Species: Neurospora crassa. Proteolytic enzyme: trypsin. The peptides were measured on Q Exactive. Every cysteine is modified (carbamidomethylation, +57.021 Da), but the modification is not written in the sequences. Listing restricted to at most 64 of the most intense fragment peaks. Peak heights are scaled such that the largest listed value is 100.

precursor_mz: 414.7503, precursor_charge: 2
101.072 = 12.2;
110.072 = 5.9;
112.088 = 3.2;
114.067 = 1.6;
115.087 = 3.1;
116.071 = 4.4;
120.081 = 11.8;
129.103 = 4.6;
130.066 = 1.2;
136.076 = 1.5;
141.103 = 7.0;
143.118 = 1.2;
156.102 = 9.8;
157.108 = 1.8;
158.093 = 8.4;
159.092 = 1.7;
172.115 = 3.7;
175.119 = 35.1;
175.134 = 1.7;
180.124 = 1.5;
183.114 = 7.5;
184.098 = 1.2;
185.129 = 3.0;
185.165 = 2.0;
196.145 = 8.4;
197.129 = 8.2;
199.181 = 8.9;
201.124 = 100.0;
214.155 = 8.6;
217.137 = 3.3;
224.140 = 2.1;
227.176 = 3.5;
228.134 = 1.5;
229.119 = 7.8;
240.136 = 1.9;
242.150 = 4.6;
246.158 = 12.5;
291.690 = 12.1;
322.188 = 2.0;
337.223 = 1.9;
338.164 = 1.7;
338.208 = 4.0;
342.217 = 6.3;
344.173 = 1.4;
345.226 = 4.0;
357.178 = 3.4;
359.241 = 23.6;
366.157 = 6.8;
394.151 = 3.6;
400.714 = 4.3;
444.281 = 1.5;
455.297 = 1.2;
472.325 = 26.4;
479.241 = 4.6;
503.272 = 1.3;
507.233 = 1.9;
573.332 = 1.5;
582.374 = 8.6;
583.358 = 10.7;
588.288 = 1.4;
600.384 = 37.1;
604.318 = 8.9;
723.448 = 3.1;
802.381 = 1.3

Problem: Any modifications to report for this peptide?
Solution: None.

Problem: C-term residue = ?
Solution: Arginine, symbol R.

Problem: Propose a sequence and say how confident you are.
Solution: DIQILAR 0.95

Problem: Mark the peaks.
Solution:
mz,ion
201.124,a2
600.384,y5
175.119,y1
472.325,y4
359.241,y3
246.158,y2
101.072,immonium Q
583.358,y5-NH3
199.181,int IL-CO
214.155,int IQ-CO
158.093,y1-NH3
229.119,b2
342.217,y3-NH3
242.150,int IQ
227.176,int IL
357.178,b3
112.088,immonium R-NH3
185.129,int LA
157.108,y1-H2O
455.297,y4-NH3